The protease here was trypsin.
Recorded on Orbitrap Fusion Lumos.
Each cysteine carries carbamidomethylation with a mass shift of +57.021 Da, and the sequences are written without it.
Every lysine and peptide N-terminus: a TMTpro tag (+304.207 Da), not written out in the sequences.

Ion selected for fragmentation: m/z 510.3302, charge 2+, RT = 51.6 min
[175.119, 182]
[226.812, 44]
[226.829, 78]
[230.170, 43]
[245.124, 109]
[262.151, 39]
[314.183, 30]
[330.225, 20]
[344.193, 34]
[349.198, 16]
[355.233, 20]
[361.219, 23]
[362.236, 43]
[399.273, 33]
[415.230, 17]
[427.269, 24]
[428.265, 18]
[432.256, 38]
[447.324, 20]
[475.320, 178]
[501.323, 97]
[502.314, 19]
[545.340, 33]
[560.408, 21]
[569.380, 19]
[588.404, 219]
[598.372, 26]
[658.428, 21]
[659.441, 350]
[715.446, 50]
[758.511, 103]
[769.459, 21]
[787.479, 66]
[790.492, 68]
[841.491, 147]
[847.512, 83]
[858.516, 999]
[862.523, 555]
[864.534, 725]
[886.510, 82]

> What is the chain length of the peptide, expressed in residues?
It contains 7 residues.

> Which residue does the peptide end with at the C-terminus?
R, that is, arginine.

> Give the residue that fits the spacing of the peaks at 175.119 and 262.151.
Here the gap is 87.032, a match for serine (S) with its residue mass of 87.032.

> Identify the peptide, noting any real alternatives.
GIIAVSR
Confidence: confident, 99%

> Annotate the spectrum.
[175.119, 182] y(1)
[226.812, 44] unknown
[226.829, 78] unknown
[230.170, 43] unknown
[245.124, 109] y(2)-NH3
[262.151, 39] y(2)
[314.183, 30] unknown
[330.225, 20] unknown
[344.193, 34] y(3)-NH3
[349.198, 16] unknown
[355.233, 20] unknown
[361.219, 23] y(3)
[362.236, 43] b(1)
[399.273, 33] unknown
[415.230, 17] y(4)-NH3
[427.269, 24] unknown
[428.265, 18] unknown
[432.256, 38] y(4)
[447.324, 20] a(2)
[475.320, 178] b(2)
[501.323, 97] prec-H2O^2
[502.314, 19] unknown
[545.340, 33] y(5)
[560.408, 21] a(3)
[569.380, 19] unknown
[588.404, 219] b(3)
[598.372, 26] unknown
[658.428, 21] y(6)
[659.441, 350] b(4)
[715.446, 50] unknown
[758.511, 103] b(5)
[769.459, 21] unknown
[787.479, 66] unknown
[790.492, 68] unknown
[841.491, 147] unknown
[847.512, 83] unknown
[858.516, 999] unknown
[862.523, 555] unknown
[864.534, 725] unknown
[886.510, 82] unknown

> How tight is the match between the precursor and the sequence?
m/z calculated: 510.3303. Resulting error: -0.1 ppm.

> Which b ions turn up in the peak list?
b1, b2, b3, b4 and b5.

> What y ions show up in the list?
y1, y2, y3, y4, y5 and y6.

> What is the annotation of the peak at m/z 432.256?
The peak at m/z 432.256 is assigned to y(4), which represents the last 4 residues (AVSR), charge 1+.